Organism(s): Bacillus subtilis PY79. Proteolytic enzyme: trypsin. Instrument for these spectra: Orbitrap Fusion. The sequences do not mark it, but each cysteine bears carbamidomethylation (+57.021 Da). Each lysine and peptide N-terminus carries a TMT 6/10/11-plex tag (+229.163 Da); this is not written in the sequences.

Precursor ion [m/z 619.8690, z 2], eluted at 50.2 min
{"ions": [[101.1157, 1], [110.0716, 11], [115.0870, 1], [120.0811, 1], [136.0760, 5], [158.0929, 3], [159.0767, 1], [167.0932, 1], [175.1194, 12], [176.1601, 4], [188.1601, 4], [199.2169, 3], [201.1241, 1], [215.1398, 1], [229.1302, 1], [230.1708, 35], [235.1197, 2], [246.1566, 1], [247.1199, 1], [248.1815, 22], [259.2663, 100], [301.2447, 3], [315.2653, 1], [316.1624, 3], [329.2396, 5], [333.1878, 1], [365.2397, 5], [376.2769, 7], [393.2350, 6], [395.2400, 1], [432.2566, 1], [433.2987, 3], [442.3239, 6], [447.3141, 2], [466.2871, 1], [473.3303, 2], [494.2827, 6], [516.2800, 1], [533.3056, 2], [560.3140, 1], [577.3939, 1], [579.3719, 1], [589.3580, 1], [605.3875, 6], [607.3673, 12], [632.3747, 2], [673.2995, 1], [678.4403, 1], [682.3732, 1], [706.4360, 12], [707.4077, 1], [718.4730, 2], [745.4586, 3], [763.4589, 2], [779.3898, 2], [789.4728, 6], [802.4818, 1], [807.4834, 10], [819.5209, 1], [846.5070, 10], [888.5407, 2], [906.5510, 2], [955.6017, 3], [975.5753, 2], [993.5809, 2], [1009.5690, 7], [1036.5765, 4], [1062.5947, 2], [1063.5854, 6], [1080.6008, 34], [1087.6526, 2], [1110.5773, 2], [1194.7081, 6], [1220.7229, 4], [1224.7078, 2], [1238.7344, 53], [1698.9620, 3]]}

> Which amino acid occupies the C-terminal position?
It is arginine (R).

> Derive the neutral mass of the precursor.
Neutral mass: 1237.723 Da; formula: (m/z − 1.00728) × 2.

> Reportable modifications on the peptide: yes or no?
No, none to report.

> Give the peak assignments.
175.1194 y1
246.1566 y2
333.1878 y3
432.2566 y4
533.3056 y5
632.3747 y6
745.4586 y7
846.5070 y8
393.2350 b1
494.2827 b2
607.3673 b3
706.4360 b4
807.4834 b5
906.5510 b6
993.5809 b7
158.0929 y1-NH3
229.1302 y2-NH3
316.1624 y3-NH3
516.2800 y5-NH3
589.3580 b3-H2O
789.4728 b5-H2O
888.5407 b6-H2O
975.5753 b7-H2O
365.2397 a1
466.2871 a2
579.3719 a3
678.4403 a4
1238.7344 p
136.0760 imm. Y
230.1708 tag ion

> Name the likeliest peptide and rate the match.
YTLVTVSAR, near certain, 99%

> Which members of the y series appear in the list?
y1, y2, y3, y4, y5, y6, y7 and y8.

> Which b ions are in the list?
b1, b2, b3, b4, b5, b6 and b7.